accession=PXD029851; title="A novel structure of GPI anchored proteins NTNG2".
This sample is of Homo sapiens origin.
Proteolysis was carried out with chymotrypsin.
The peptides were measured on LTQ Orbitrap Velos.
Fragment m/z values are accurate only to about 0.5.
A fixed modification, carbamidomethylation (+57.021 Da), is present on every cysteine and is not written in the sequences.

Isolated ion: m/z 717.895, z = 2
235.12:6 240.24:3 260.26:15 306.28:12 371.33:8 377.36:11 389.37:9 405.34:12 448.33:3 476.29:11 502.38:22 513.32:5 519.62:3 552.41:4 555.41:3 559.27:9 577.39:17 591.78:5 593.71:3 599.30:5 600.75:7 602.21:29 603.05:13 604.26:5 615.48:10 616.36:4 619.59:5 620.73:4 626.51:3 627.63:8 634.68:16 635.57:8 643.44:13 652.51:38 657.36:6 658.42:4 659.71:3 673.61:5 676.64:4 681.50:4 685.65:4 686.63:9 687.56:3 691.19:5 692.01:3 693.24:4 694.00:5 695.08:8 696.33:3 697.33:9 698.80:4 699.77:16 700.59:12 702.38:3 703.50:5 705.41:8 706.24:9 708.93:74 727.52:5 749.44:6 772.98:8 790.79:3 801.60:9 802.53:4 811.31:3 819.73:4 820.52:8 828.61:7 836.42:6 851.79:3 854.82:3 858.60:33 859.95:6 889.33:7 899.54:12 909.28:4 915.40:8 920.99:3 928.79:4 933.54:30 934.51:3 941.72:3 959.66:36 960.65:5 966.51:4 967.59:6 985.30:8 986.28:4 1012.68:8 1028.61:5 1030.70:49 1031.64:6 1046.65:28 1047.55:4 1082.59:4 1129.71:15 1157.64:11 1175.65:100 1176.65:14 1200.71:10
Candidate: AYAVATGDALLEKL 0.99
Modified residues: none | Calculated monoisotopic mass: 1433.7766 Da | Matched intensity: 62% | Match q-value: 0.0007 | Source protein: Galectin-3-binding protein (LGALS3BP, Q08380) | Location: 265-278 | Observed mass: 1433.775 Da
Ion assignments:
1175.65 b12
708.93 precursor-H2O²⁺
1030.70 y10
652.51 b13²⁺
959.66 y9
858.60 y8
933.54 b10
1046.65 b11
502.38 y4
577.39 b6
260.26 y2
1129.71 y11
1176.65 b12 iso1
405.34 b4
306.28 b3
476.29 b5
1157.64 b12-H2O
377.36 a4
1200.71 y12
615.48 y5
389.37 y3
801.60 y7
686.63 y6
820.52 b9
1012.68 y10-H2O
371.33 y3-H2O
1031.64 y10 iso1
235.12 b2
749.44 b8
960.65 y9 iso1
1028.61 b11-H2O
1047.55 b11 iso1
448.33 a5
934.51 b10 iso1
687.56 y6 iso1
941.72 y9-H2O